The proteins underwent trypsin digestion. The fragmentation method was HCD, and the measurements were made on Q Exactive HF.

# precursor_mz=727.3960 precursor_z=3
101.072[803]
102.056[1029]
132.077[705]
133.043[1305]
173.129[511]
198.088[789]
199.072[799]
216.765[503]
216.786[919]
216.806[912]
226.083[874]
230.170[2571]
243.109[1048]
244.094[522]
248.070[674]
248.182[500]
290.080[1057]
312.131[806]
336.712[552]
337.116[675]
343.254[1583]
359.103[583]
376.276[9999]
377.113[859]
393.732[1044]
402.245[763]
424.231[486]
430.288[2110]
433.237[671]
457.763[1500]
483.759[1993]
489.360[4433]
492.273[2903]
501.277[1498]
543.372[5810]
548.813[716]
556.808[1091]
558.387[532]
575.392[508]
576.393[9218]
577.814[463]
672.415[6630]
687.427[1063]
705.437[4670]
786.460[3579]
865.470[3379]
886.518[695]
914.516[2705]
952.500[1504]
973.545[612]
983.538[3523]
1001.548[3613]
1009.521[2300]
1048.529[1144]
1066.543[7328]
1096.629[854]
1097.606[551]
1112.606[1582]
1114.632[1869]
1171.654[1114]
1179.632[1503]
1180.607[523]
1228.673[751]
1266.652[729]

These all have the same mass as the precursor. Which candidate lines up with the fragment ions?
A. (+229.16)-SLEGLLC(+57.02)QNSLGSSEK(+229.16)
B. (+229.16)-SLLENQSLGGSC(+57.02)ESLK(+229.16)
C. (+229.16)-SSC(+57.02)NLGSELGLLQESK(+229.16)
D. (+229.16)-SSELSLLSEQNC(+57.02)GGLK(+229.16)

(B)

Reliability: 98%
Ions assigned: [(376.276, "y1 +K(+229.16)"), (489.360, "y2 +L"), (576.393, "y3 +S"), (705.437, "y4 +E"), (865.470, "y5 +C(+57.02)"), (433.237, "y5++"), (952.500, "y6 +S"), (1009.521, "y7 +G"), (1066.543, "y8 +G"), (1179.632, "y9 +L"), (1266.652, "y10 +S"), (430.288, "b2 +(+229.16)-SL"), (543.372, "b3 +L"), (672.415, "b4 +E"), (786.460, "b5 +N"), (914.516, "b6 +Q"), (1001.548, "b7 +S"), (1114.632, "b8 +L"), (1171.654, "b9 +G"), (1228.673, "b10 +G"), (558.387, "y3-H2O"), (687.427, "y4-H2O"), (424.231, "y5-H2O++"), (1048.529, "y8-H2O"), (983.538, "b7-H2O"), (1096.629, "b8-H2O"), (1097.606, "b8-NH3"), (886.518, "a6"), (226.083, "internal EN-H2O"), (243.109, "internal NQ"), (244.094, "internal EN"), (248.070, "internal SC(+57.02)"), (290.080, "internal C(+57.02)E"), (359.103, "internal SC(+57.02)E-H2O"), (377.113, "internal SC(+57.02)E"), (101.072, "immonium Q"), (102.056, "immonium E"), (133.043, "immonium C(cam)"), (230.170, "tag ion")]